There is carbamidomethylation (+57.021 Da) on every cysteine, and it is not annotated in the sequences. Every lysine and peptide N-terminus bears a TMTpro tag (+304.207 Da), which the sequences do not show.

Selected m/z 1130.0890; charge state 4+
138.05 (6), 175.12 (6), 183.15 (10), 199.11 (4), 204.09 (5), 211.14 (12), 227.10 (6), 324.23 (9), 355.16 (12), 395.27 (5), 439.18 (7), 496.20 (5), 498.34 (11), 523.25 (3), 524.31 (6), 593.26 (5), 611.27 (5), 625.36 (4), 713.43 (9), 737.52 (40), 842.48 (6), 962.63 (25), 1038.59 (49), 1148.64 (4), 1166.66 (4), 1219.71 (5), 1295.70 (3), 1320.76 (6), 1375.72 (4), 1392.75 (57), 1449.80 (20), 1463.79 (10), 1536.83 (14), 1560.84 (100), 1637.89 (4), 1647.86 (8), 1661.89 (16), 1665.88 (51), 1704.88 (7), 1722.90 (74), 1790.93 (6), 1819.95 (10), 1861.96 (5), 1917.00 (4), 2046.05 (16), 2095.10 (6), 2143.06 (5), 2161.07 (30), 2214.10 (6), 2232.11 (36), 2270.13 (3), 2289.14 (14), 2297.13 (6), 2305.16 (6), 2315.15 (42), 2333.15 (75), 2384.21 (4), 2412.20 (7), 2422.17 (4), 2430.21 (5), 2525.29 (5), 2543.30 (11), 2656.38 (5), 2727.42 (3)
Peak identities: y1+ +R = 175.12, y4+ +PLL = 498.34, y6+ +SQ = 713.43, y7+ +E = 842.48, y9+ +PV = 1038.59, y10+ +Q = 1166.66, y11+ +E = 1295.70, y12+ +P = 1392.75, y13+ +A = 1463.79, y14+ +P = 1560.84, y15+ +T = 1661.89, y16+ +E = 1790.93, y17+ +A = 1861.96, b1+ +K = 737.52, b3+ +PQ = 962.63, b5+ +PC = 1219.71, b6+ +T = 1320.76, b7+ +E = 1449.80, b8+ +S = 1536.83, b9+ +E = 1665.88, b10+ +G = 1722.90, b11+ +P = 1819.95, b12+ +P = 1917.00, b13+ +E = 2046.05, b14+ +D = 2161.07, b15+ +A = 2232.11, b16+ +T = 2333.15, b17+ +P = 2430.21, b18+ +L = 2543.30, b19+ +L = 2656.38, b20+ +A = 2727.42, y10-H2O+ = 1148.64, y12-NH3+ = 1375.72, b9-H2O+ = 1647.86, b10-H2O+ = 1704.88, b14-H2O+ = 2143.06, b15-H2O+ = 2214.10, b16-H2O+ = 2315.15, b17-H2O+ = 2412.20, b18-H2O+ = 2525.29, a9+ = 1637.89, a16+ = 2305.16, internal-PL-CO = 183.15, internal-TP = 199.11, internal-PL = 211.14, internal-PE = 227.10, internal-PLL = 324.23, internal-PEQ = 355.16, internal-PLLA = 395.27, internal-PPED = 439.18, internal-PAPEQ = 523.25, internal-PLLAE = 524.31, internal-PPEDAT = 611.27, internal-PLLAET = 625.36
Best candidate: KPQPCTESEGPPEDATPLLAETPAPEQPVESQPLLR, secure, 99%
PTMs: only the fixed ones | Molecular formula: C185[13C]14H320N46[15N]4O66S | Calculated monoisotopic mass: 4516.3293 Da | Error: -0.5 ppm | Intensity explained: 94% | Cleavages seen: 29 of 35 | Precursor neutral mass: 4516.327 Da | Order not fixed by the main ion series: P2-Q3, P4-C5, P28-V29, S31-Q32, P33-L35

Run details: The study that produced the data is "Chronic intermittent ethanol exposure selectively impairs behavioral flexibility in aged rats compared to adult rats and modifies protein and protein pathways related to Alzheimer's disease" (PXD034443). The analysed material came from Rattus norvegicus. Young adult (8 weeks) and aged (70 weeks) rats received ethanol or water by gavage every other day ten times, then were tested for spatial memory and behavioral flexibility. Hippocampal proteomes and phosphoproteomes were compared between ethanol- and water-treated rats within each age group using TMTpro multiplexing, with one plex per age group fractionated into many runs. Recorded for this sample: material: hippocampus; time: aged (70 weeks old at start); tmt mix: ethanol gavage and water gavage rats; fraction: 18. The proteins had been digested by trypsin. The data come from Q Exactive HF.